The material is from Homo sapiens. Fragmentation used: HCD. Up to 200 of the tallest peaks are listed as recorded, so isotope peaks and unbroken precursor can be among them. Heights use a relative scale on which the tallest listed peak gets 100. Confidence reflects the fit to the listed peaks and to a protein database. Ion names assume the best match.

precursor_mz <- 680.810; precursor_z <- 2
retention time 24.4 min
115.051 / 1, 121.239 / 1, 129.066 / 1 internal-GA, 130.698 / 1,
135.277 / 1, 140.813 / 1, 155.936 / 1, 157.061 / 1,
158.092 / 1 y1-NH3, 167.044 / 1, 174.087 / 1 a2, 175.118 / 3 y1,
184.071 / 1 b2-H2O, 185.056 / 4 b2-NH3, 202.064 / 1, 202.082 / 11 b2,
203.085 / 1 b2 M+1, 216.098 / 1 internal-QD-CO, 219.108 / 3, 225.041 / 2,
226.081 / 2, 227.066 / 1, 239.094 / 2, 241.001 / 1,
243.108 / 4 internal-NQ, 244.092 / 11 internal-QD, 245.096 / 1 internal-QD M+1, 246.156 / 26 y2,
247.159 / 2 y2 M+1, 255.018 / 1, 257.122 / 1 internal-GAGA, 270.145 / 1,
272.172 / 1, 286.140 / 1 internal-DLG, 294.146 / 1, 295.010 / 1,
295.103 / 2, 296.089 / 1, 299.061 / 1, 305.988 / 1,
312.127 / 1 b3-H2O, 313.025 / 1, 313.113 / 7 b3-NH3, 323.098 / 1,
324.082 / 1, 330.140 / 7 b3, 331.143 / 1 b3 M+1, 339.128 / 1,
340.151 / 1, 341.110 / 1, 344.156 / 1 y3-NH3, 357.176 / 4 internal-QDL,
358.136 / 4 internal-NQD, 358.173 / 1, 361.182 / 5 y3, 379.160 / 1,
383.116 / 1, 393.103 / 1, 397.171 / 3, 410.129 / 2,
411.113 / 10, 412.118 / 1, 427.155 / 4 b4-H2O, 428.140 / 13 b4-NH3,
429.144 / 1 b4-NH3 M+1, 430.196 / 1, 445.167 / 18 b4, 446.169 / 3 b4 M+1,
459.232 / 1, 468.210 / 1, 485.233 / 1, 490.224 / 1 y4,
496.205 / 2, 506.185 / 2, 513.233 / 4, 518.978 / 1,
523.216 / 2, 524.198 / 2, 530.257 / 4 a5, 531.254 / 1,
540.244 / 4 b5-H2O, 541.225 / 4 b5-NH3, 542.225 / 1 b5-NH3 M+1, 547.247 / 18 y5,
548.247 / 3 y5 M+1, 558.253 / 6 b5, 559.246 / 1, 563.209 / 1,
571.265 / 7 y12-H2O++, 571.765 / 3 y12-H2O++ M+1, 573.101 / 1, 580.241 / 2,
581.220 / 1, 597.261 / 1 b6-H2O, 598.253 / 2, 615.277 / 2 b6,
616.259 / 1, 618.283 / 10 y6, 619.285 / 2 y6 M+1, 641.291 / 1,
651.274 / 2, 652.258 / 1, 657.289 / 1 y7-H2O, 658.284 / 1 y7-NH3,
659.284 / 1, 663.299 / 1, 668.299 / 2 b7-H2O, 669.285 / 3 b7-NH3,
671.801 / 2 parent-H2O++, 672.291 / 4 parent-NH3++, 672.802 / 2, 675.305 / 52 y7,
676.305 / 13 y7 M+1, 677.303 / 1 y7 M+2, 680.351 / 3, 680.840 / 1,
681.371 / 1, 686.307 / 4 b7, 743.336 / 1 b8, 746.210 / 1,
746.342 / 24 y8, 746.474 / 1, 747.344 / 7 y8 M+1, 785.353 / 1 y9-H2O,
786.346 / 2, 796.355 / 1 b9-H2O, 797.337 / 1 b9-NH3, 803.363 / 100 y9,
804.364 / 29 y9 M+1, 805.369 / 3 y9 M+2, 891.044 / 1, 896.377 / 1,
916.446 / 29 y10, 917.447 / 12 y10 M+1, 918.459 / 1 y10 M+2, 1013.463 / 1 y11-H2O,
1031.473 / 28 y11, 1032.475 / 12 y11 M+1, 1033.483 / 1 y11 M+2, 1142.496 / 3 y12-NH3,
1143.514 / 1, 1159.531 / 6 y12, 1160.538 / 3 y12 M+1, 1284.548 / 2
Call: SNQDLGAGAGEDAR - 99%
Modifications: none; Molecular formula: C52H85N19O24; Calculated monoisotopic mass: 1359.6015 Da; Protein: Kallikrein-5 (KLK5, Q9Y337); Position in protein: 46-59; Neutral mass: 1359.605 Da; Residues whose order the peaks leave open: S1-N2